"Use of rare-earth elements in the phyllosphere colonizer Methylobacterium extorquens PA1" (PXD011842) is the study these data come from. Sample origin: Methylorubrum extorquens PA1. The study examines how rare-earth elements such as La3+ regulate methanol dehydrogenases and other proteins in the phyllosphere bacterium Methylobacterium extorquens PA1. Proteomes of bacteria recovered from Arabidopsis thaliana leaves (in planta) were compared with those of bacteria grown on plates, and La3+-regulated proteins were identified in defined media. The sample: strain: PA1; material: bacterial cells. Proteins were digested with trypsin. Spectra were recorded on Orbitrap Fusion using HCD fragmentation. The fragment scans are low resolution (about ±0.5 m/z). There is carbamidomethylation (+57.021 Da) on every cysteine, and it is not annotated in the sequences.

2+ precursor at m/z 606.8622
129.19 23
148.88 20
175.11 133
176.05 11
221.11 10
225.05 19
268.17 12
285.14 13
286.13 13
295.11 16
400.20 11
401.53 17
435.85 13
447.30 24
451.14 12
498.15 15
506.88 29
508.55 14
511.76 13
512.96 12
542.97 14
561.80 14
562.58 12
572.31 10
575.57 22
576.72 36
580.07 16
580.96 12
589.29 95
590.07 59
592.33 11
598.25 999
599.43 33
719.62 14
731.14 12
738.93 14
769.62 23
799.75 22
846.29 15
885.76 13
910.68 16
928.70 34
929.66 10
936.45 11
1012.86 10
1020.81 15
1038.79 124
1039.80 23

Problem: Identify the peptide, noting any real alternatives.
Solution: QRELAQAIKR (confidence 99%)

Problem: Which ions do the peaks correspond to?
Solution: 175.11 y1, 598.25 precursor-H2O²⁺, 769.62 a7, 799.75 y7, 928.70 y8, 929.66 y8 13C, 1038.79 b9, 1039.80 b9 13C

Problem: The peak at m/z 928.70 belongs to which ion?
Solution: Ion y8 is the peak at m/z 928.70: the last 8 residues (ELAQAIKR), charge 1+.

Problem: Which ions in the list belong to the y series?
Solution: y1, y7 and y8.

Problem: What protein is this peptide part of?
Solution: Small ribosomal subunit protein bS18 (rpsR, A9W8G3), residues 63 to 72.

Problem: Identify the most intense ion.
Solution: The ion precursor-H2O²⁺ gives the peak at m/z 598.25; it corresponds to the whole peptide after loss of water.